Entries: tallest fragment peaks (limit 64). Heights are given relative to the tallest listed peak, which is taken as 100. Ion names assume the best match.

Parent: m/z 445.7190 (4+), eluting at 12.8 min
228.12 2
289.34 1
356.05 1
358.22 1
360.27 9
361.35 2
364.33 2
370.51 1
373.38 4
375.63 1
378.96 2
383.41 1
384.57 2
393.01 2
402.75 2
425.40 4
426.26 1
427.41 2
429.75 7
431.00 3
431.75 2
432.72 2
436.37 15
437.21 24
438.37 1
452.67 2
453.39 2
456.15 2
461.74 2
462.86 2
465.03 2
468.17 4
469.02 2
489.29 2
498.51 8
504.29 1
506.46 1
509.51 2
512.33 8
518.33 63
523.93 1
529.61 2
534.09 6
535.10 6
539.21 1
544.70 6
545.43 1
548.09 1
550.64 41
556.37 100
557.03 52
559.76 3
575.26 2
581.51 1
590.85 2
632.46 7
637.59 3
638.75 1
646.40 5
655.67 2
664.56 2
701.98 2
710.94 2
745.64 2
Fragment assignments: 360.27 y3 | 361.35 y3 iso1 | 436.37 b4-NH3 | 498.51 y9++ | 512.33 y14-H2O+++ or y14-NH3+++ | 518.33 b9++ | 556.37 y15+++ | 632.46 y6 | 664.56 y12++ | 710.94 b13++
Top hit: LN(+0.98)SHM(+15.99)NALHLGSQANR, 50% / LNSHM(+15.99)N(+0.98)ALHLGSQANR, 40%
Taxon: Homo sapiens

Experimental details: The specimen is from Homo sapiens. Conditions of this sample: strain: HEK293T; material: Flag-immunopurified G6PD from cells; genotype: G6PD site-specific acetyl-lysine K95; extract: in-gel trypsin digest of G6PD band. Proteins were proteolysed with trypsin. Spectra from LTQ Orbitrap, fragmentation method CID. Expect fragment mass errors of up to 0.5 m/z.